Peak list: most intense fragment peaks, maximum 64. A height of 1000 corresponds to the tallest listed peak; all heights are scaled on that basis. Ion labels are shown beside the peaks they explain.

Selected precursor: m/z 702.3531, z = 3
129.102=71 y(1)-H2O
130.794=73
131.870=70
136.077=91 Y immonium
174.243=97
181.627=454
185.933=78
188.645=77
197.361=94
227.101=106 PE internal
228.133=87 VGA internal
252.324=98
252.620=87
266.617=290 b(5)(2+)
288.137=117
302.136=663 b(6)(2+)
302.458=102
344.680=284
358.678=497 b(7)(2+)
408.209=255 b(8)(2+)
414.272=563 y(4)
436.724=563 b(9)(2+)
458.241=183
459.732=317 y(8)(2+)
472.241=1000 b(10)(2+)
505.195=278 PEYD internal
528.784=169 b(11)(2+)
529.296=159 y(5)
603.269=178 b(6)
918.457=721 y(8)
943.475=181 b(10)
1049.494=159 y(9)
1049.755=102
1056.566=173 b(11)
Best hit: HEAGHALVGALMPEYDPVAK (firm, 99%)
Chemical formula: C94H145N25O28S; Monoisotopic mass: 2104.0412 Da; Precursor error: -1.8 ppm; Explained intensity: 77%; Backbone bonds with an ion: 10 of 19; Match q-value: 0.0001; Precursor neutral mass: 2104.037 Da; Termini: one end was not made by the enzyme; Order taken from the database: H1-H5, P13-Y15, P17-K20

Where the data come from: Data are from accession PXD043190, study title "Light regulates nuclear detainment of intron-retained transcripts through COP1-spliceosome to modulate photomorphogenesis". Sample: Arabidopsis thaliana. Experimental condition: genotype: DCS1 overexpression (YFP tag); treatment: immunoprecipitation bait DCS1 (YFP tag). The protease used was trypsin. MS2 spectra: HCD, acquired on Orbitrap Fusion.